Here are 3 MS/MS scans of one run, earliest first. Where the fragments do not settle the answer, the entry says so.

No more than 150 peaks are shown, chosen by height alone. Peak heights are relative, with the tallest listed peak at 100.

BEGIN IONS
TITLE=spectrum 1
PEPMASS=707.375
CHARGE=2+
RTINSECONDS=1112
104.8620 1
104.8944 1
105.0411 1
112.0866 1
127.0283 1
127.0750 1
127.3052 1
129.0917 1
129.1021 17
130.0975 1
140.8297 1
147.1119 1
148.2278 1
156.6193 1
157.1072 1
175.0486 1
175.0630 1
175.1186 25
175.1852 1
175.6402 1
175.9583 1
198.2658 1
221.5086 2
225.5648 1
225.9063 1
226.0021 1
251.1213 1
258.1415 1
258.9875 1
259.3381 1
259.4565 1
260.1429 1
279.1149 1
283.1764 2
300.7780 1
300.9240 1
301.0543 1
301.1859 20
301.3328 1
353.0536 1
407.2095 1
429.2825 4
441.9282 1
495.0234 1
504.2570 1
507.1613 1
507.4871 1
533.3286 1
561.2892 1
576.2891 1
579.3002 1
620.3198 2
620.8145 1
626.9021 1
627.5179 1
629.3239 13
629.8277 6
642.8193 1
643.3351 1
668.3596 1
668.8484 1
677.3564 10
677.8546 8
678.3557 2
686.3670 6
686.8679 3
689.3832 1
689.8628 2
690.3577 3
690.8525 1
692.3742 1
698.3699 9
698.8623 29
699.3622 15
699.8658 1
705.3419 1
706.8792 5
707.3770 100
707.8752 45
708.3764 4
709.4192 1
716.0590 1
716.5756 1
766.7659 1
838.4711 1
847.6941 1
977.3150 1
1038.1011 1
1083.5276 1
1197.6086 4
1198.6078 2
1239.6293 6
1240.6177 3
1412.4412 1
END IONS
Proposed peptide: SANFREHIQRR - 0.80
Peak labels: 112.0866 [imm. R-NH3], 157.1072 [y1-H2O+], 175.1186 [y1+], 576.2891 [b5+], 620.3198 [b10++], 698.3699 [precursor-H2O++], 698.8623 [precursor-NH3++], 699.3622 [precursor-NH3++ 13C], 699.8658 [precursor-NH3++ 13C2], 707.3770 [precursor++], 707.8752 [precursor++ 13C], 708.3764 [precursor++ 13C2], 709.4192 [y5+], 838.4711 [y6+], 1083.5276 [b9+], 1239.6293 [b10+]

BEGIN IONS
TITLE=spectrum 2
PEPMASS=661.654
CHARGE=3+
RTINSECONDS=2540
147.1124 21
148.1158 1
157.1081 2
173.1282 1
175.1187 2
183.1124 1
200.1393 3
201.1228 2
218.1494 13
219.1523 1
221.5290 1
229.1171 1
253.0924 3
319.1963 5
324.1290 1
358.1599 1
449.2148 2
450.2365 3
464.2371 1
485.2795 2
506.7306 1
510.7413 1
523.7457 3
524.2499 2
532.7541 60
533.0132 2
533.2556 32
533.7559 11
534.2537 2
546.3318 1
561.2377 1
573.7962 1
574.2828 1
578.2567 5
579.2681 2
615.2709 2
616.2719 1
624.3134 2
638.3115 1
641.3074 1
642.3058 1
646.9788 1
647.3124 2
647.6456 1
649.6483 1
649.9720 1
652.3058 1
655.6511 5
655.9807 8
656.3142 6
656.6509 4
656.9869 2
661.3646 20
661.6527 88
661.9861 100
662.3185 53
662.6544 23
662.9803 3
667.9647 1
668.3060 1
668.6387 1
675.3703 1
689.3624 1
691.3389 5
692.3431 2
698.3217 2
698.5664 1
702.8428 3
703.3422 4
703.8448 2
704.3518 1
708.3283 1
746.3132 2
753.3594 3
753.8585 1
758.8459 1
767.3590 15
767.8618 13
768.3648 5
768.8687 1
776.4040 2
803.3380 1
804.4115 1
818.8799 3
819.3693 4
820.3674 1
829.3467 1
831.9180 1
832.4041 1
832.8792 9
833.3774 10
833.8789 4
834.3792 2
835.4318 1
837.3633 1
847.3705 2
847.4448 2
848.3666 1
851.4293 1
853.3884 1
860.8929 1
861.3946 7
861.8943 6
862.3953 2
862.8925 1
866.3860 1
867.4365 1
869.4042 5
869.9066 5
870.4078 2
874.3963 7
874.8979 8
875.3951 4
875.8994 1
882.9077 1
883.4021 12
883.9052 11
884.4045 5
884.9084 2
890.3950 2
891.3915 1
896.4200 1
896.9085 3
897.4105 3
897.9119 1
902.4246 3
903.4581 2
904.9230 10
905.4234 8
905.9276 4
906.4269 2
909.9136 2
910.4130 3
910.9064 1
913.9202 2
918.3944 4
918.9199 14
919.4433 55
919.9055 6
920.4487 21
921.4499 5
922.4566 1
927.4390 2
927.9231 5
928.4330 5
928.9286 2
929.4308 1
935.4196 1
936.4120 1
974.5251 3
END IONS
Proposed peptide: RYEEILDAREEEMTAK - 0.99
Peak labels: 147.1124 [y1+], 148.1158 [y1+ 13C], 200.1393 [y2-H2O+], 201.1228 [y2-NH3+], 218.1494 [y2+], 219.1523 [y2+ 13C], 229.1171 [int. LD], 319.1963 [y3+], 449.2148 [b3+], 450.2365 [y4+], 523.7457 [y9-H2O++], 524.2499 [y9-H2O++ 13C], 532.7541 [y9++], 533.2556 [y9++ 13C], 533.7559 [y9++ 13C2], 534.2537 [y9++ 13C3], 573.7962 [b9++], 578.2567 [b4+], 638.3115 [b10++], 655.6511 [precursor-H2O+++], 655.9807 [precursor-NH3+++], 656.3142 [precursor-NH3+++ 13C], 656.6509 [precursor-NH3+++ 13C2], 656.9869 [precursor-NH3+++ 13C3], 661.6527 [precursor+++], 661.9861 [precursor+++ 13C], 662.3185 [precursor+++ 13C2], 662.6544 [precursor+++ 13C3], 691.3389 [b5+], 692.3431 [b5+ 13C], 702.8428 [b11++], 703.3422 [y12++], 703.8448 [y12++ 13C], 704.3518 [y12++ 13C2], 708.3283 [y6+], 758.8459 [b12-NH3++], 767.3590 [b12++], 767.8618 [b12++ 13C], 768.3648 [b12++ 13C2], 768.8687 [b12++ 13C3], 832.8792 [b13++], 833.3774 [b13++ 13C], 833.8789 [b13++ 13C2], 834.3792 [b13++ 13C3], 837.3633 [y7+], 874.3963 [b14-H2O++], 874.8979 [b14-H2O++ 13C], 875.3951 [b14-H2O++ 13C2], 875.8994 [b14-H2O++ 13C3], 883.4021 [b14++], 883.9052 [b14++ 13C], 884.4045 [b14++ 13C2], 884.9084 [b14++ 13C3], 902.4246 [b7-NH3+], 904.9230 [y15-H2O++], 905.4234 [y15-H2O++ 13C], 905.9276 [y15-H2O++ 13C2], 906.4269 [y15-H2O++ 13C3], 909.9136 [b15-H2O++], 910.4130 [b15-NH3++], 913.9202 [y15++], 918.9199 [b15++], 919.4433 [b7+], 920.4487 [b7+ 13C], 921.4499 [b7+ 13C2], 922.4566 [b7+ 13C3]

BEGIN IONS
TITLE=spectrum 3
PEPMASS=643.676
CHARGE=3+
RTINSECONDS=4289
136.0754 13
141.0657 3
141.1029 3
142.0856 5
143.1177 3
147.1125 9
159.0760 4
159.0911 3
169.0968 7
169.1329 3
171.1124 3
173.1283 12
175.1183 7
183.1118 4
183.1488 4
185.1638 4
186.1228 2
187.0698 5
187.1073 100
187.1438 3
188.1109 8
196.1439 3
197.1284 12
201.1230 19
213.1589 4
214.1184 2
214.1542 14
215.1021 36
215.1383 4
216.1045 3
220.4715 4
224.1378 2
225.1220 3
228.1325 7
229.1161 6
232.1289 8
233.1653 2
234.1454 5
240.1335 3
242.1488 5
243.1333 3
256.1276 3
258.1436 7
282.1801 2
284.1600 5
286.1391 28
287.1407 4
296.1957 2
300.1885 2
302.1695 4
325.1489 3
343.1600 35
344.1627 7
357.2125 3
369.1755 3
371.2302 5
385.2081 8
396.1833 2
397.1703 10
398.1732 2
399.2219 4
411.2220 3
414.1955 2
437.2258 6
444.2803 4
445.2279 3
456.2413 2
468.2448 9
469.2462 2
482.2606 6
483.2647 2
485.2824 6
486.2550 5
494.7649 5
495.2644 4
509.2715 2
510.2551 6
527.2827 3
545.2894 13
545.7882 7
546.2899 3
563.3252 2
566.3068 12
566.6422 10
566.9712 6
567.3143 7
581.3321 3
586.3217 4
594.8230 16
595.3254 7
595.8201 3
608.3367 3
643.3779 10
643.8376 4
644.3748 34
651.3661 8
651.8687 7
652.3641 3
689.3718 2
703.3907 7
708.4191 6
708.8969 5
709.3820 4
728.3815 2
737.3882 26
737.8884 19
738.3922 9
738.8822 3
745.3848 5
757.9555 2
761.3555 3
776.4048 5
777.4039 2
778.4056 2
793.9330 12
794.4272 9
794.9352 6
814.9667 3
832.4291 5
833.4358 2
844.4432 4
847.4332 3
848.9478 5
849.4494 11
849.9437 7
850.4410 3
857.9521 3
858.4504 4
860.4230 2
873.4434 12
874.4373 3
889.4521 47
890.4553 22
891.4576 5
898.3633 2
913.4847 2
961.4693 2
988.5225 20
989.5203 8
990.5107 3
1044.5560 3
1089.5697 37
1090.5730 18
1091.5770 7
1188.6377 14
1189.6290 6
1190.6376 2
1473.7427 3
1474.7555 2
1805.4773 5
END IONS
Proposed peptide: DVQIGDIVTVGECRPLSK - 0.99
Peak labels: 143.1177 [int. IG-CO], 147.1125 [y1+], 159.0760 [int. GE-CO], 171.1124 [int. IG], 173.1283 [int. VT-CO], 183.1118 [int. VT-H2O], 185.1638 [int. IV-CO], 187.0698 [int. GE], 187.1073 [a2+], 188.1109 [a2+ 13C], 201.1230 [int. VT], 213.1589 [int. IV], 214.1542 [int. QI-CO], 215.1021 [b2+], 216.1045 [b2+ 13C], 228.1325 [int. VQ], 229.1161 [int. DI], 234.1454 [y2+], 240.1335 [int. TVG-H2O], 242.1488 [int. QI], 258.1436 [int. TVG], 282.1801 [int. VTV-H2O], 286.1391 [int. IGD], 287.1407 [int. IGD 13C], 300.1885 [int. VTV], 325.1489 [b3-H2O+], 343.1600 [b3+], 344.1627 [b3+ 13C], 357.2125 [int. VTVG], 385.2081 [int. GDIV], 399.2219 [int. IGDI], 414.1955 [int. QIGD], 444.2803 [y4+], 445.2279 [y8++], 456.2413 [b4+], 486.2550 [y9-NH3++], 494.7649 [y9++], 495.2644 [y9++ 13C], 545.2894 [y10++], 545.7882 [y10++ 13C], 546.2899 [y10++ 13C2], 594.8230 [y11++], 595.3254 [y11++ 13C], 651.3661 [y12++], 651.8687 [y12++ 13C], 652.3641 [y12++ 13C2], 703.3907 [y6+], 728.3815 [y14-H2O++], 737.3882 [y14++], 737.8884 [y14++ 13C], 738.3922 [y14++ 13C2], 793.9330 [y15++], 832.4291 [y7+], 833.4358 [y7+ 13C], 848.9478 [y16-H2O++], 849.4494 [y16-NH3++], 849.9437 [y16-NH3++ 13C], 850.4410 [y16-NH3++ 13C2], 857.9521 [y16++], 858.4504 [y16++ 13C], 889.4521 [y8+], 890.4553 [y8+ 13C], 891.4576 [y8+ 13C2], 988.5225 [y9+], 989.5203 [y9+ 13C], 1089.5697 [y10+], 1090.5730 [y10+ 13C], 1091.5770 [y10+ 13C2], 1188.6377 [y11+]

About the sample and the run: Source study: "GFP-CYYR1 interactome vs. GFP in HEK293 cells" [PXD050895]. organism=Homo sapiens. Sample conditions: strain: HEK293; material: cell lysate; extract: GFP-Trap affinity pull-down. Proteins were proteolysed with trypsin. The peptide ions were fragmented by HCD; the mass spectrometer was Q Exactive HF-X.